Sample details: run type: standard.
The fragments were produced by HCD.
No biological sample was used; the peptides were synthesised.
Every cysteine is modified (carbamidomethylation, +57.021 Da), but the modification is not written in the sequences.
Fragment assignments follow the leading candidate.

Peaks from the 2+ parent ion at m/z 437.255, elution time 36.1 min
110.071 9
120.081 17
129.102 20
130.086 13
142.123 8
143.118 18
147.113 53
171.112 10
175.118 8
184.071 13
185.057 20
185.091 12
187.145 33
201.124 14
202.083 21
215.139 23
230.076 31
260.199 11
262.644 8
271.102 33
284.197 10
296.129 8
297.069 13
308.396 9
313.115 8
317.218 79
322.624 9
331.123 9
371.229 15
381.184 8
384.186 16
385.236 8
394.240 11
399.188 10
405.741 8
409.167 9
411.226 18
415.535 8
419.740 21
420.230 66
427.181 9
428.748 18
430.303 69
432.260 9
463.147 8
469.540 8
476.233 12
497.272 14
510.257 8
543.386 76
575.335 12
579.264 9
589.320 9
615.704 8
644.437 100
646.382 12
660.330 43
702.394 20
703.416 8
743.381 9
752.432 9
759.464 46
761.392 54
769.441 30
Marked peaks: 129.102 [y1-H2O+], 130.086 [y1-NH3+], 143.118 [internal LG-CO], 147.113 [y1+], 171.112 [internal LG], 187.145 [internal TL-CO], 202.083 [a2+], 215.139 [internal TL], 230.076 [b2+], 260.199 [y2+], 284.197 [internal LLG], 313.115 [b3-H2O+], 317.218 [y3+], 331.123 [b3+], 371.229 [y7-H2O++], 427.181 [b4-NH3+], 428.748 [precursor-NH3++], 430.303 [y4+], 543.386 [y5+], 644.437 [y6+], 759.464 [y7+]
Peptide call: NDTLLGIK
Estimated probability: 99%
Other candidates: nothing close
Mods: none; Chemical formula: C38H68N10O13; Calculated monoisotopic mass: 872.4967 Da; Backbone bonds with an ion: 7 of 7; Measured neutral mass: 872.495 Da; Order not shown by the fragments: none